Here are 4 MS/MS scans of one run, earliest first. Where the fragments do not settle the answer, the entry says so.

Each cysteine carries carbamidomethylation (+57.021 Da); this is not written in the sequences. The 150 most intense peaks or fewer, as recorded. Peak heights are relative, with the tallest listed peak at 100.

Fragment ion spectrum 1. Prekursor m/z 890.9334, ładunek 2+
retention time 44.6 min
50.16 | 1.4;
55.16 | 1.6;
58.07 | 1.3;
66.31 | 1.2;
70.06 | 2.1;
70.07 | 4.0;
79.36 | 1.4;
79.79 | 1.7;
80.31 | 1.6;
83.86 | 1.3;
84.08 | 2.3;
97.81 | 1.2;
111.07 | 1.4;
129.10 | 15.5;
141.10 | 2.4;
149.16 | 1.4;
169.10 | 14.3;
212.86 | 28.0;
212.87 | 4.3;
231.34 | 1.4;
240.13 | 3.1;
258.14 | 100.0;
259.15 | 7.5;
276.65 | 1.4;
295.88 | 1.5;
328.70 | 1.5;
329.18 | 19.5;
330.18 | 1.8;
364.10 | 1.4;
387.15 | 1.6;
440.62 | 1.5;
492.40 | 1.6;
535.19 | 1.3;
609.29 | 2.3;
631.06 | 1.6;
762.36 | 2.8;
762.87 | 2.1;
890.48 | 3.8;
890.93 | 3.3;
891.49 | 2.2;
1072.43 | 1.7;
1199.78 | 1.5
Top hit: unassigned
Precursor neutral mass: 1779.852 Da

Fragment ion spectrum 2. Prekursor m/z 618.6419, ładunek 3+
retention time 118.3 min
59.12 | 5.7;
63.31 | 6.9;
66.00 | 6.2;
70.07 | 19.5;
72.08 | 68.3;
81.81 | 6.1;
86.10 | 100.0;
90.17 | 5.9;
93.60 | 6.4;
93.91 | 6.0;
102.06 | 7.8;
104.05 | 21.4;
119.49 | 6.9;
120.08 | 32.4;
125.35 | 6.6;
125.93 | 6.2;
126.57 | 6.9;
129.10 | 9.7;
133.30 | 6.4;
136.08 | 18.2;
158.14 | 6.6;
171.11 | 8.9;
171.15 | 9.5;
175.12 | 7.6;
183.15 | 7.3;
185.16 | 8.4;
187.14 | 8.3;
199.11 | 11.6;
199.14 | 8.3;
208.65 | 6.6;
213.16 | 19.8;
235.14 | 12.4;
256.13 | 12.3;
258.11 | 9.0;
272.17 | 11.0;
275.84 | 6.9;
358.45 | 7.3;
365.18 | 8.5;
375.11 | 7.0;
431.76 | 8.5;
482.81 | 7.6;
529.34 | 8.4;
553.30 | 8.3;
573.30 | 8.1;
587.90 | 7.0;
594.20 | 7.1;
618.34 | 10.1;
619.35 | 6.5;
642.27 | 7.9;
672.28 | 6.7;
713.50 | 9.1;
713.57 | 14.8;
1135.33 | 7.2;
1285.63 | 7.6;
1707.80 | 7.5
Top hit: unknown
Precursor neutral mass: 1852.904 Da

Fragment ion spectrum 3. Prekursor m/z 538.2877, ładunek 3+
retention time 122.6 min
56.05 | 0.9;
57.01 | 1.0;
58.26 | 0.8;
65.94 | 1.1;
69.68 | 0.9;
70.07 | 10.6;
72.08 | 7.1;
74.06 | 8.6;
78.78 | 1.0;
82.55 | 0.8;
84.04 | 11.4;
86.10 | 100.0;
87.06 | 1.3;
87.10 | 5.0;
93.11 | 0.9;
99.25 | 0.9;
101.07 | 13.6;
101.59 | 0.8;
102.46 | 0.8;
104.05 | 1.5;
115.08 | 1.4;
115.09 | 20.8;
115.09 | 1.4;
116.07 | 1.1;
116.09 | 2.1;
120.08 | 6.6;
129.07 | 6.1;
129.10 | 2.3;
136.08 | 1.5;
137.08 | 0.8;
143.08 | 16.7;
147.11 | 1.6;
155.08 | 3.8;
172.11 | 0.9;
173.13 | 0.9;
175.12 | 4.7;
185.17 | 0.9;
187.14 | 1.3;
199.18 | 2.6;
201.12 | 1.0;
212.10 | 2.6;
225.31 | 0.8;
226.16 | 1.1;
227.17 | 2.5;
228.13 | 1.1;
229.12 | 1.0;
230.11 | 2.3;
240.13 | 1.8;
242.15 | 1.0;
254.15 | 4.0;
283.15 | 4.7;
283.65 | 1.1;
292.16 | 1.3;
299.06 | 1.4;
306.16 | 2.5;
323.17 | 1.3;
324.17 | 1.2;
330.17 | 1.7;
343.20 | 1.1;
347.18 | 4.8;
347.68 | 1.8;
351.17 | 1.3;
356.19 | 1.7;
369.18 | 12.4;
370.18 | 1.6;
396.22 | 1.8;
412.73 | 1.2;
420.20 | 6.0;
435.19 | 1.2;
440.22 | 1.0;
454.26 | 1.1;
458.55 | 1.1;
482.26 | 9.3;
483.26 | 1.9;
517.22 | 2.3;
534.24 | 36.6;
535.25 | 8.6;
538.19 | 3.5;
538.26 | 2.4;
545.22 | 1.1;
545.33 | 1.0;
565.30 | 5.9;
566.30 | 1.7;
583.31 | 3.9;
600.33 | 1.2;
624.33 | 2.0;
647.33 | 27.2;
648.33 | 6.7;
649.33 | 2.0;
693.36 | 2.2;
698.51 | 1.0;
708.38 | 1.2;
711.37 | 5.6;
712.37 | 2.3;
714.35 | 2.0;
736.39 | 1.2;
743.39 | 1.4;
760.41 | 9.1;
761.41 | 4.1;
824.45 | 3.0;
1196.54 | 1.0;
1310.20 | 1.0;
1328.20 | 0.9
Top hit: not identified
Precursor neutral mass: 1611.841 Da

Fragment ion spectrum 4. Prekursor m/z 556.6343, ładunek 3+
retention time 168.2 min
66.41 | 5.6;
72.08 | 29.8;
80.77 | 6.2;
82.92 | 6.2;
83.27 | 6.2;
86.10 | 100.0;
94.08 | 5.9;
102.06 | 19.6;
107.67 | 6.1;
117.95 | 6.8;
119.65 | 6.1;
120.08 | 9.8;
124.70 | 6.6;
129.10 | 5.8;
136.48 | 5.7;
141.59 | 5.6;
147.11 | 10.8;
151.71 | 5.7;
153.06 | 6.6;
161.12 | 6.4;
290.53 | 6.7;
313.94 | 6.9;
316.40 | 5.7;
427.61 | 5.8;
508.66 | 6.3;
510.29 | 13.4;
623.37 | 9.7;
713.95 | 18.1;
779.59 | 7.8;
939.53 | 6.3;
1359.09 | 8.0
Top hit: unassigned
Precursor neutral mass: 1666.881 Da

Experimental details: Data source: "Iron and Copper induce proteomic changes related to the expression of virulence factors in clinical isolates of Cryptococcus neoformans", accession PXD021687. The sample is from Cryptococcus neoformans VNI. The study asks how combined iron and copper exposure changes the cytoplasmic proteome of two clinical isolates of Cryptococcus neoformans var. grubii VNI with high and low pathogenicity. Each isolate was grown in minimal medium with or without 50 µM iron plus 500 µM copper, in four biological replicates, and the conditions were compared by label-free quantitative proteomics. The protein sample was treated with trypsin for digestion. The experiment used Q Exactive HF as its mass spectrometer.